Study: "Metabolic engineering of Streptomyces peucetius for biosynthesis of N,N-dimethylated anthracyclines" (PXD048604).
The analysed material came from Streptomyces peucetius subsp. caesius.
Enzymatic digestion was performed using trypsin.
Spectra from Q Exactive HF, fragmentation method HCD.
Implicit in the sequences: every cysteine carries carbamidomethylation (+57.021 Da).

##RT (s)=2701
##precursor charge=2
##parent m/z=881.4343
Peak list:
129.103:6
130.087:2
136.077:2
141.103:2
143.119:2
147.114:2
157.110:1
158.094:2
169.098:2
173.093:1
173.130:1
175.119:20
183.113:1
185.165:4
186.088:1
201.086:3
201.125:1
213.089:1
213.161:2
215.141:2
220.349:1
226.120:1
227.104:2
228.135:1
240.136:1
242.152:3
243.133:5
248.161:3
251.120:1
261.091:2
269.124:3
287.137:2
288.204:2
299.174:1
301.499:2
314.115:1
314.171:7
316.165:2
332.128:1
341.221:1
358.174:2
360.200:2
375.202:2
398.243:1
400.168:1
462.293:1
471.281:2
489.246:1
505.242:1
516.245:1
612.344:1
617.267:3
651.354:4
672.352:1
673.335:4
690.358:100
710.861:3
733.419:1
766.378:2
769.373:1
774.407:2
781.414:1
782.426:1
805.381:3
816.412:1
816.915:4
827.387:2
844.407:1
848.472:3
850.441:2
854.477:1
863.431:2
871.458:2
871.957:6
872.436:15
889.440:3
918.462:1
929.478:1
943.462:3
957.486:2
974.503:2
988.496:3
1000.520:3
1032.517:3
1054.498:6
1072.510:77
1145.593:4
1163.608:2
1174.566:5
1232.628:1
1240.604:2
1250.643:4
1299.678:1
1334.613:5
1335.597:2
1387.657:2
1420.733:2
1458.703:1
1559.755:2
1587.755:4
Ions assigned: 141.103: int(PA-CO); 157.110: y1-H2O; 158.094: y1-NH3; 169.098: int(PA); 173.093: a2; 175.119: y1; 201.086: b2; 213.089: int(DP); 228.135: int(LN); 261.091: int(ME); 287.137: y2-NH3; 314.115: b3-H2O; 316.165: int(PAF); 332.128: b3; 341.221: int(LNI); 358.174: y3-NH3; 375.202: y3; 505.242: y4-NH3; 516.245: int(PAFAE); 617.267: b5; 651.354: y11^2+; 672.352: y6-H2O; 673.335: y6-NH3; 690.358: y6; 805.381: y7; 816.915: y14^2+; 827.387: b7-NH3; 844.407: b7; 872.436: precursor-H2O^2+; 918.462: y8; 957.486: b8; 1032.517: y9; 1054.498: b9-H2O; 1072.510: b9; 1145.593: y10; 1240.604: b11; 1387.657: b12; 1458.703: b13; 1559.755: a14; 1587.755: b14
Putative peptide: EAMERLNIDPAFAER [99%]
Molecular formula: C75H120N22O25S; Mass error: +1.4 ppm; Intensity explained: 68%; Precursor neutral mass: 1760.854 Da; Residues the ladder does not order: P10-A11